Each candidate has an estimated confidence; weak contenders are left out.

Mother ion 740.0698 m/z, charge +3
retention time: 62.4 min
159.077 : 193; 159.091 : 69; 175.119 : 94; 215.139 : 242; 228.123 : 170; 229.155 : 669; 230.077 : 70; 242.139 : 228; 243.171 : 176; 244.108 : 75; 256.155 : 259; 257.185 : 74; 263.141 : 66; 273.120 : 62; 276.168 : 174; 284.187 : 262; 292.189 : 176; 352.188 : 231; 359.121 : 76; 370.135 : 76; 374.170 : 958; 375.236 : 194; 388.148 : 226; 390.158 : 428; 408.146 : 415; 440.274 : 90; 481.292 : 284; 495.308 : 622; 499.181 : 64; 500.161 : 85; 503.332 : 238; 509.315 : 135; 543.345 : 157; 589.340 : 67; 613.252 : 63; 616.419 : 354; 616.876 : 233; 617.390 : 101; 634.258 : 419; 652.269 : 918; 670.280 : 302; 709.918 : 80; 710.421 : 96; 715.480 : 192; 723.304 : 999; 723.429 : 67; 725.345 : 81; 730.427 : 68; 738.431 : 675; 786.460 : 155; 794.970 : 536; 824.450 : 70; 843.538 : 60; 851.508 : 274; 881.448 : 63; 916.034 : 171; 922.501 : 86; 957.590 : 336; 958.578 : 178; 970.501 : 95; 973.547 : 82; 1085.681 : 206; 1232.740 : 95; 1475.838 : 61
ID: TGNDELLGWFKNQVLKVTR [99%]
Elemental formula: C100H160N28O29; Theoretical neutral mass: 2217.1906 Da; Mass error: -1.4 ppm; Cleavages seen: 17 of 18
Assigned peaks: 159.077 [b2], 159.091 [W immonium], 175.119 [y1], 273.120 [b3], 276.168 [y2], 359.121 [internal NDE], 370.135 [b4-H2O], 375.236 [y3], 388.148 [b4], 499.181 [b5-H2O], 500.161 [b5-NH3], 503.332 [y4], 543.345 [y9^2+], 613.252 [b6-NH3], 616.419 [y5], 616.876 [y10^2+], 709.918 [y11^2+], 710.421 [y11^2+ isotope], 715.480 [y6], 725.345 [b7-H2O], 738.431 [y12^2+], 786.460 [y13-NH3^2+], 794.970 [y13^2+], 843.538 [y7], 851.508 [y14^2+], 916.034 [y15^2+], 922.501 [b16^2+], 957.590 [y8], 973.547 [y16^2+], 1085.681 [y9], 1232.740 [y10], 1475.838 [y12]

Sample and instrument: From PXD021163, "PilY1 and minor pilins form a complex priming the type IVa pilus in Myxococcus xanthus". The sample is from Myxococcus xanthus DK 1622. Recorded for this sample: strain: DK1622 derivative. Digest: trypsin. Measurements were performed with Q Exactive as the instrument.